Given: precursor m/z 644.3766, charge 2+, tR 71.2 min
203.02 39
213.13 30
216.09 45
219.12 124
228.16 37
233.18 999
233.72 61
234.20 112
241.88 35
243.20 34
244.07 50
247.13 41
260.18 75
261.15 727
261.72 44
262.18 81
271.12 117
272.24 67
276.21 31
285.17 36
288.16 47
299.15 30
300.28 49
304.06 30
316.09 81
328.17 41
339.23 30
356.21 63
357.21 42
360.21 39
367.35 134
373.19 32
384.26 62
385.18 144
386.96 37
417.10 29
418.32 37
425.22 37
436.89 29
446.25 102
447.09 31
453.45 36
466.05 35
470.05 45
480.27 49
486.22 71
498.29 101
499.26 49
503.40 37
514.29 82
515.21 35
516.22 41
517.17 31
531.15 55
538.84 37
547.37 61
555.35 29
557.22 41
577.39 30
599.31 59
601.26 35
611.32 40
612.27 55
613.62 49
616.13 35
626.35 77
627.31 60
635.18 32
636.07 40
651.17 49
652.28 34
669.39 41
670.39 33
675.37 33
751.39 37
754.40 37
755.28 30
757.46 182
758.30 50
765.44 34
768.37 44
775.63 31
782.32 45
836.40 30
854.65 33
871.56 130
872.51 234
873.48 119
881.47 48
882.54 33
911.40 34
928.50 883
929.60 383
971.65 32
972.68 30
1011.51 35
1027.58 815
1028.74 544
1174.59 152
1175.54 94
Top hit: IFVGNLPTWIK
Assignment confidence: firm
Modified residues: none; Monoisotopic mass: 1286.7387 Da; Error: -0.0 ppm; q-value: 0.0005; Order not shown by the fragments: L6-P7, I10-K11
Marked peaks: a(2) (233.18) | y(2) (260.18) | b(2) (261.15) | b(3) (360.21) | y(3) (446.25) | y(3) M+1 (447.09) | b(5)-17 or y(9)^2 (514.29) | y(4) (547.37) | y(6) (757.46) | y(6) M+1 (758.30) | y(7) (871.56) | y(8) (928.50) | y(8) M+1 (929.60) | b(9)-17 (1011.51) | y(9) (1027.58) | y(9) M+1 (1028.74) | y(10) (1174.59) | y(10) M+1 (1175.54)

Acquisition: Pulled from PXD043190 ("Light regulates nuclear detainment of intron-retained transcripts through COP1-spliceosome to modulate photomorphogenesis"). This sample is of Arabidopsis thaliana origin. Experimental condition: genotype: DCS6 overexpression (YFP tag); treatment: immunoprecipitation bait DCS6 (YFP tag). The enzyme used for digestion was trypsin. How were the spectra acquired? On Orbitrap Fusion, using HCD. Fragments were measured at unit resolution, so match them within 0.5 m/z.